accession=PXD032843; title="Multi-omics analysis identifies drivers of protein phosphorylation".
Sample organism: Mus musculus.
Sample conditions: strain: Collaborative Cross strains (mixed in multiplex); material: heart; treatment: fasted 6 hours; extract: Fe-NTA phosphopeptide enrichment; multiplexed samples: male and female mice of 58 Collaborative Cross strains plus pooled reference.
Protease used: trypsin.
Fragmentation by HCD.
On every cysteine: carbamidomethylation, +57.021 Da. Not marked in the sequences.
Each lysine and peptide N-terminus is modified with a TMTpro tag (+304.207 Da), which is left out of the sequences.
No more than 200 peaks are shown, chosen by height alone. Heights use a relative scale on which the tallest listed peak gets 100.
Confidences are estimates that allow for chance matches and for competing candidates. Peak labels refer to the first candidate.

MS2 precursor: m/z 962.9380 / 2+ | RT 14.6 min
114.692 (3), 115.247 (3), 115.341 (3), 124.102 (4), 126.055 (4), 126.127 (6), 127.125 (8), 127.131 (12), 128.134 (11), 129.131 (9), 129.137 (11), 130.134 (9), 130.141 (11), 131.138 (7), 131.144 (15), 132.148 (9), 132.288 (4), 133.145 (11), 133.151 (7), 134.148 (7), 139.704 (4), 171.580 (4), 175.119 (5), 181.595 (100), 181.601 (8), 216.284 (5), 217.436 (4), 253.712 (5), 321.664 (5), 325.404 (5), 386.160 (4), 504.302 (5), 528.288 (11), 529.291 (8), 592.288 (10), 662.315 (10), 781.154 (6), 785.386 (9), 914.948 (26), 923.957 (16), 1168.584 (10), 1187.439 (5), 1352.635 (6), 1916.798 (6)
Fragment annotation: 126.13 reporter, 127.13 reporter, 127.13 reporter, 128.13 reporter, 129.13 reporter, 129.14 reporter, 130.13 reporter, 130.14 reporter, 131.14 reporter, 131.14 reporter, 132.15 reporter, 133.15 reporter, 133.15 reporter, 134.15 reporter, 175.12 y(1), 528.29 y(5), 529.29 y(5) iso1, 592.29 b(3), 785.39 y(8)
Proposed sequence: GDDS(ph)PVANGAEPAGQR (0.90)
Mods: phosphorylation on S4
Elemental formula: C69[13C]7H123N22[15N]2O32P
Error: -1.8 ppm
Backbone bonds with an ion: 4 of 15
Species: Mus musculus
Stretches of unproven order: G1-D3, S4-N8, G9-E11, P12-Q15